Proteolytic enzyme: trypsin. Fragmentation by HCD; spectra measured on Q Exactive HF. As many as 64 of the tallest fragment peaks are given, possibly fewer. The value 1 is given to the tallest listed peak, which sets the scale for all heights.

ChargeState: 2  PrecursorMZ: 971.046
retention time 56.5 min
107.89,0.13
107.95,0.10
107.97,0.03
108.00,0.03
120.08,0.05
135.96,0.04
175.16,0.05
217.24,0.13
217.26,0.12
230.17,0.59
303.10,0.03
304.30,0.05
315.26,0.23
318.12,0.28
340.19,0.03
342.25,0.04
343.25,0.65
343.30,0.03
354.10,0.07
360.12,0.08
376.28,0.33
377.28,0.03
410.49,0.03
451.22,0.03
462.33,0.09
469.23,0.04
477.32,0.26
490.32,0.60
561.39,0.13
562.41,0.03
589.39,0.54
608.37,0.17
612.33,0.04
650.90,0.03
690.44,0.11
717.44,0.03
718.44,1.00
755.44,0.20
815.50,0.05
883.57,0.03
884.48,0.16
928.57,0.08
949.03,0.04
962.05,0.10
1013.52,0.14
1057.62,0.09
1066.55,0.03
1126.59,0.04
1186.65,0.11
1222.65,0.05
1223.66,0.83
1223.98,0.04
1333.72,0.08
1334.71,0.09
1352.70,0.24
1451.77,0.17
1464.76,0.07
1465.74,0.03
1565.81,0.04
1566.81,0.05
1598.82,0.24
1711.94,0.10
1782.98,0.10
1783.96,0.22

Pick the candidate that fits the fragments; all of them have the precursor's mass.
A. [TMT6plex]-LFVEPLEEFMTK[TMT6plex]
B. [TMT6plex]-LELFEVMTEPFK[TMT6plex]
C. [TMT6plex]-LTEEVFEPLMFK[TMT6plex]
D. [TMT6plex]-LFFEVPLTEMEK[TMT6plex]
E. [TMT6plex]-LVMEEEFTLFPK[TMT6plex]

Which one? A, [TMT6plex]-LFVEPLEEFMTK[TMT6plex].

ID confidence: confident
What each peak is:
| m/z | ion |
|---|---|
| 376.28 | y1 |
| 477.32 | y2 |
| 608.37 | y3 |
| 755.44 | y4 |
| 884.48 | y5 |
| 1013.52 | y6 |
| 1126.59 | y7 |
| 1223.66 | y8 |
| 612.33 | y8++ |
| 1352.70 | y9 |
| 1451.77 | y10 |
| 1598.82 | y11 |
| 343.25 | b1 |
| 490.32 | b2 |
| 589.39 | b3 |
| 718.44 | b4 |
| 815.50 | b5 |
| 928.57 | b6 |
| 1057.62 | b7 |
| 1186.65 | b8 |
| 1333.72 | b9 |
| 1464.76 | b10 |
| 1565.81 | b11 |
| 315.26 | a1 |
| 462.33 | a2 |
| 561.39 | a3 |
| 690.44 | a4 |
| 962.05 | precursor-H2O++ |
| 340.19 | internal-EPL |
| 469.23 | internal-EPLE |
| 120.08 | immonium F |
| 230.17 | cleaved tag |
| 1566.81 | b11 iso1 |